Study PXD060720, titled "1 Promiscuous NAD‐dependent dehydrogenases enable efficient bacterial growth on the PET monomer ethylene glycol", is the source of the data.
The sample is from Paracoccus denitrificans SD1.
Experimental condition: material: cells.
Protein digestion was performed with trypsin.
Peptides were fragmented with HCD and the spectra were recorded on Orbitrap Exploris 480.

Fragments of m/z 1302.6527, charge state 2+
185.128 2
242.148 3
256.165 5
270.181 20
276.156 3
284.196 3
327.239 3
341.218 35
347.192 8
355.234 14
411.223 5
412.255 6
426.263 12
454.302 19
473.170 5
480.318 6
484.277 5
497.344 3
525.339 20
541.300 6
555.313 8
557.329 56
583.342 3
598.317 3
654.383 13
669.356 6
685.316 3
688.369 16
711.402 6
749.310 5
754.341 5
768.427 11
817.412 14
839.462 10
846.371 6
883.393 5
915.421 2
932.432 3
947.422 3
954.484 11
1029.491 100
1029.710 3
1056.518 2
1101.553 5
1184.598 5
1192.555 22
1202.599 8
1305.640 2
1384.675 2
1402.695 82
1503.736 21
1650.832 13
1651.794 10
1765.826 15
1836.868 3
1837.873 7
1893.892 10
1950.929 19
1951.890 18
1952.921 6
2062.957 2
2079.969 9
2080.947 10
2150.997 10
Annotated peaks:
276.156 → y2 +EK
347.192 → y3 +A
557.329 → y5 +PL
688.369 → y6 +M
817.412 → y7 +E
932.432 → y8 +D
1029.491 → y9 +P
1192.555 → y10 +Y
1305.640 → y11 +L
1402.695 → y12 +P
1503.736 → y13 +T
1765.826 → y15 +DF
1836.868 → y16 +A
1893.892 → y17 +G
1950.929 → y18 +G
2079.969 → y19 +E
2150.997 → y20 +A
270.181 → b3 +AVV
341.218 → b4 +A
454.302 → b5 +L
525.339 → b6 +A
654.383 → b7 +E
711.402 → b8 +G
768.427 → b9 +G
839.462 → b10 +A
954.484 → b11 +D
1101.553 → b12 +F
1202.599 → b13 +T
915.421 → y8-NH3
1384.675 → y12-H2O
1184.598 → b13-H2O
497.344 → a6
185.128 → internal-AL
256.165 → internal-ALA
284.196 → internal-VAL
355.234 → internal-VALA
411.223 → internal-PLAE
473.170 → internal-PDEM
Likeliest peptide: AVVALAEGGADFTPLYPDEMPLAEK
Estimated confidence: 99%
Also possible: none close
PTMs: none
Molecular formula: C118H182N26O38S
Theoretical neutral mass: 2603.2829 Da
Intensity explained: 79%
Cleavages seen: 20 of 24
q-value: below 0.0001
Organism: Paracoccus denitrificans
Measured neutral mass: 2603.291 Da